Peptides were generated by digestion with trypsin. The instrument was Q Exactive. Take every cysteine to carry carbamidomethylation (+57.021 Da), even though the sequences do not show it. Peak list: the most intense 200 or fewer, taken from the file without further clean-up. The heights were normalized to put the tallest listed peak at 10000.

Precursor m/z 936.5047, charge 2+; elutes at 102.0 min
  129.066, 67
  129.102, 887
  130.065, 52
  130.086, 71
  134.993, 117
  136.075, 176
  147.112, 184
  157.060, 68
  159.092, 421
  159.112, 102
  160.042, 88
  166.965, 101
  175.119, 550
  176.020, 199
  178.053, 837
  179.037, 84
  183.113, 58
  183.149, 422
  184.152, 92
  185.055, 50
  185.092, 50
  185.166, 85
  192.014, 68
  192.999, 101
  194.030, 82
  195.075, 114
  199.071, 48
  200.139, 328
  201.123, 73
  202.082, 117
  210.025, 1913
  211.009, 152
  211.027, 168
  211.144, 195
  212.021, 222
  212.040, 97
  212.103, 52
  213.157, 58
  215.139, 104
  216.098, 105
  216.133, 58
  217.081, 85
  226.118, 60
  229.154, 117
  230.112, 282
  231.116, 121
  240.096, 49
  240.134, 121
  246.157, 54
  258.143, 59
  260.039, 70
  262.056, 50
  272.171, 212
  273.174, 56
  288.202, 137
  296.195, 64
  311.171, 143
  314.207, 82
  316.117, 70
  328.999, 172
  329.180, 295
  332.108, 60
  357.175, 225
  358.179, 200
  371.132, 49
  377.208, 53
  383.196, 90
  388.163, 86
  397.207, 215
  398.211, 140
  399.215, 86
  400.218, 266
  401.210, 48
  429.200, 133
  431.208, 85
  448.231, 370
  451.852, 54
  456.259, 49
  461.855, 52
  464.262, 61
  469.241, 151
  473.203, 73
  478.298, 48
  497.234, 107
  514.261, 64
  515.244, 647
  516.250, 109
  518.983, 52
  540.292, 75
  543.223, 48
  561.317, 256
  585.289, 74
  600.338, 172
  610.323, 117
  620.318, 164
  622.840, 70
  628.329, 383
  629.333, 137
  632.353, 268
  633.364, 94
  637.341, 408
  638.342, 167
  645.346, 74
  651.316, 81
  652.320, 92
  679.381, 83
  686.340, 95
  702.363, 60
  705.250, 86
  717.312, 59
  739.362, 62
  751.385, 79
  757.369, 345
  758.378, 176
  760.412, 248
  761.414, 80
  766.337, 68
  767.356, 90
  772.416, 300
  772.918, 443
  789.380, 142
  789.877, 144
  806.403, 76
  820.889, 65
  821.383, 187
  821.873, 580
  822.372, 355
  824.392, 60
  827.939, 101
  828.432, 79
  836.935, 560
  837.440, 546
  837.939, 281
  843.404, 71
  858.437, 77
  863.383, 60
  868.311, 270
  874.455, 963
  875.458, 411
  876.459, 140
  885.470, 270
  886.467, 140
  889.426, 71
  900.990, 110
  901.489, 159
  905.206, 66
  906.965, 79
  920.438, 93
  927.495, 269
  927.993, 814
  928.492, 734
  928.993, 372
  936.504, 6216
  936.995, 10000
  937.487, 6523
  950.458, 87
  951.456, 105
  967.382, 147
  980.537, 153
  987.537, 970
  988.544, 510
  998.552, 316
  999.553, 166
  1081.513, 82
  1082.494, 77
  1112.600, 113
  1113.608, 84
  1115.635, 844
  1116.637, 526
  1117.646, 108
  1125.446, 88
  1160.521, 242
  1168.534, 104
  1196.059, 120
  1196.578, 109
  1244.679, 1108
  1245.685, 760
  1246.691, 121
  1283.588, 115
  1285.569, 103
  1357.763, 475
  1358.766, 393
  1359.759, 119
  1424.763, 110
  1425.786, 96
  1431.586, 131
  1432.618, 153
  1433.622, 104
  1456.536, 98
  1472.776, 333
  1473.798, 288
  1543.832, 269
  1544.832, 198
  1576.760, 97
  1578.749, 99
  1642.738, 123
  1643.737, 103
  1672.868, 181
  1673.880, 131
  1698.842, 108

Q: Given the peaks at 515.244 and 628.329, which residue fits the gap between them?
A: A gap of 113.085 fits leucine or isoleucine (L/I), residue mass 113.084.

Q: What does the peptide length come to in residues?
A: A total of 16 residues.

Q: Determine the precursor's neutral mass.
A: The value is 1870.995 Da, the product of (m/z − 1.00728) and 2.

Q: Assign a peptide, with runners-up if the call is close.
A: AKEADIEKLNQALCLR
ID confidence: 99%

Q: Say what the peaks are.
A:
* 175.12 = y1
* 288.20 = y2
* 448.23 = y3
* 561.32 = y4
* 632.35 = y5
* 760.41 = y6
* 874.46 = y7
* 987.54 = y8
* 1115.64 = y9
* 1244.68 = y10
* 622.84 = y10++
* 1357.76 = y11
* 679.38 = y11++
* 1472.78 = y12
* 1543.83 = y13
* 772.42 = y13++
* 1672.87 = y14
* 836.94 = y14++
* 900.99 = y15++
* 200.14 = b2
* 329.18 = b3
* 400.22 = b4
* 515.24 = b5
* 628.33 = b6
* 757.37 = b7
* 885.47 = b8
* 998.55 = b9
* 1112.60 = b10
* 1424.76 = b13
* 431.21 = y3-NH3
* 827.94 = y14-H2O++
* 183.11 = b2-NH3
* 311.17 = b3-H2O
* 383.20 = b4-NH3
* 497.23 = b5-H2O
* 610.32 = b6-H2O
* 739.36 = b7-H2O
* 980.54 = b9-H2O
* 600.34 = a6
* 927.50 = parent-H2O++
* 927.99 = parent-NH3++
* 936.50 = parent++
* 240.13 = internal KE-H2O
* 258.14 = internal KE
* 429.20 = internal EADI
* 516.25 = b5 iso1
* 629.33 = b6 iso1
* 758.38 = b7 iso1
* 761.41 = y6 iso1
* 772.92 = y13++ iso1
* 837.44 = y14++ iso1
* 837.94 = y14++ iso2
* 875.46 = y7 iso1
* 876.46 = y7 iso2
* 886.47 = b8 iso1
* 901.49 = y15++ iso1
* 928.49 = parent-NH3++ iso1
* 928.99 = parent-NH3++ iso2
* 988.54 = y8 iso1
* 999.55 = b9 iso1
* 1113.61 = b10 iso1
* 1116.64 = y9 iso1
* 1117.65 = y9 iso2
* 1245.69 = y10 iso1
* 1246.69 = y10 iso2
* 1358.77 = y11 iso1
* 1359.76 = y11 iso2
* 1544.83 = y13 iso1
* 1673.88 = y14 iso1

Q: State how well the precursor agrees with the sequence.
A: +0.7 ppm, based on a calculated m/z of 936.5040.

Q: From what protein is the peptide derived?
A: Sperm-associated antigen 5 (SPAG5, Q96R06, Homo sapiens), residues 1022 to 1037.

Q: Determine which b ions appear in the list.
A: b2, b3, b4, b5, b6, b7, b8, b9, b10 and b13.

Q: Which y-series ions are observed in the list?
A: y1, y2, y3, y4, y5, y6, y7, y8, y9, y10, y11, y12, y13, y14 and y15.